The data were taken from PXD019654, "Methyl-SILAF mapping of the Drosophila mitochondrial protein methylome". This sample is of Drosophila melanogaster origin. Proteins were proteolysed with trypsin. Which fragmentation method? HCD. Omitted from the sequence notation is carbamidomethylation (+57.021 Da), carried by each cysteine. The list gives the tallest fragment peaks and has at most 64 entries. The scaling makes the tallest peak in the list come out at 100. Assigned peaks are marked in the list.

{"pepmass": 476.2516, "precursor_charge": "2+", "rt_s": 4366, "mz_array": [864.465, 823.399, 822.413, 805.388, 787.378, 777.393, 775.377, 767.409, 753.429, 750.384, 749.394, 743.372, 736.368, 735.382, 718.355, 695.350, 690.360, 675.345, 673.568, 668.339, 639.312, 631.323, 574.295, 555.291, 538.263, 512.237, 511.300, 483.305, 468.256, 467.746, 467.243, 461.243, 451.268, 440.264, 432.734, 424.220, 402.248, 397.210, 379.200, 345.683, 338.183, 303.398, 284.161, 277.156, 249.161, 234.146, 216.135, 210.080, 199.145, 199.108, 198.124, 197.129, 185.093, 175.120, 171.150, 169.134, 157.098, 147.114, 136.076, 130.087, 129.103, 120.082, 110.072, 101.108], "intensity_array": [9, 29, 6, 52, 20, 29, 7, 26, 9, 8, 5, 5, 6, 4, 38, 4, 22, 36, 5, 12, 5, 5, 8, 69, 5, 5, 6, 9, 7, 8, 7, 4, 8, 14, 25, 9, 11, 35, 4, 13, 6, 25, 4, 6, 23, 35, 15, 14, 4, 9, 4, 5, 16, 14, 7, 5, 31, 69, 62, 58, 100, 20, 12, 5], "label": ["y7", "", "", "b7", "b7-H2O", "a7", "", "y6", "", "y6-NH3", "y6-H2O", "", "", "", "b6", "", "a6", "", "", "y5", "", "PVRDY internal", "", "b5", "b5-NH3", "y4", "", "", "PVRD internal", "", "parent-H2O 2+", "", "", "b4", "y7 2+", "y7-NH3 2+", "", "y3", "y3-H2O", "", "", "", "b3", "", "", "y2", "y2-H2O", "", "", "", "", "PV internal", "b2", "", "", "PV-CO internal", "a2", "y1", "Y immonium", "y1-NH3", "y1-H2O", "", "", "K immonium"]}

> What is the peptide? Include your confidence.
- SPVRDYSK | 99%